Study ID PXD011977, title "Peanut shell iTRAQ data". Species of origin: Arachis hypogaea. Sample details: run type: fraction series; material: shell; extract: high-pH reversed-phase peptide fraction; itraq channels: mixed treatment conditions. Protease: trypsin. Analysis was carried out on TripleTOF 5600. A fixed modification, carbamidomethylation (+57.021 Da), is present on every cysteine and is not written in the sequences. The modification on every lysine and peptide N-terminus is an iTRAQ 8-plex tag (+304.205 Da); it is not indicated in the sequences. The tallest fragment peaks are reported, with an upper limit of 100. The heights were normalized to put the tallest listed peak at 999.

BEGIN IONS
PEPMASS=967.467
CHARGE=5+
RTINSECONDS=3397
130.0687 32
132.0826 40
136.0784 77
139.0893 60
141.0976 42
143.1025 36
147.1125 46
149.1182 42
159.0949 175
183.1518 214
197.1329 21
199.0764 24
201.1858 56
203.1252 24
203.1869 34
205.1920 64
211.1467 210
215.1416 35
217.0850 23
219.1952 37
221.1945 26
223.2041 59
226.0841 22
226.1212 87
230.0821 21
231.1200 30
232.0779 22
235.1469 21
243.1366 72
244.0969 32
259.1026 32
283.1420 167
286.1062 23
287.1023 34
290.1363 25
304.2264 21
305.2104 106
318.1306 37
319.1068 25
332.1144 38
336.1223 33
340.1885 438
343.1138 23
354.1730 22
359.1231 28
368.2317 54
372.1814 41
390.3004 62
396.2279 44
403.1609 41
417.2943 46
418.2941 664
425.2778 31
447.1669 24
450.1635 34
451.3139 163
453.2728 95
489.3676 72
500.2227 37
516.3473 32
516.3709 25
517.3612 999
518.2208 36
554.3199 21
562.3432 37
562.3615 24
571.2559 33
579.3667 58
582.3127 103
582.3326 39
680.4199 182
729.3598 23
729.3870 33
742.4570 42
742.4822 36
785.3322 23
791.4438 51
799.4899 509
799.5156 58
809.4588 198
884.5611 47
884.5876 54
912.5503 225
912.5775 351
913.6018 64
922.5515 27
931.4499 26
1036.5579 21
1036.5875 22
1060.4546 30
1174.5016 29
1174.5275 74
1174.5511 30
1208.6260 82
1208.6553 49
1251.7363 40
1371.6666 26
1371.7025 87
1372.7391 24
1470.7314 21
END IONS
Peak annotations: {"b2": 517.3612, "b1": 418.2941, "b5": 799.4899, "b6": 912.5775, "y4": 809.4588, "y3": 680.4199, "y1": 451.3139, "whole tag": 305.2104, "internal-PLEIE": 582.3127, "y5-NH3^2": 453.2728, "y9": 1371.7025, "imm Y": 136.0784, "a2": 489.3676, "a1": 390.3004, "y2": 579.3667, "a6": 884.5876, "y4-H2O": 791.4438, "y8": 1208.6553, "y4-H2O^2": 396.2279, "internal-LEC": 403.1609, "b9": 1251.7363, "y2-NH3": 562.3432, "b4": 742.4822, "y5": 922.5515, "internal-CAS": 319.1068, "internal-EWM": 447.1669, "y6": 1036.5875}
Rank 1: IVPQGIPLEIEFSDENPLECASSSEWMVYGDNIETQK, highly likely, 90%
Modifications: only the fixed ones
Molecular formula: C199[13C]14H330N50[15N]2O71S2
Matched intensity: 52%
Bonds covered: 14 of 36
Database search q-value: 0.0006
Protein match: Uncharacterized protein (Ahy_A05g023778, A0A445D4D6)
Position in protein: 103-139
Residues the ladder does not order: P3-Q4, P7-E9, I10-V28, G30-D31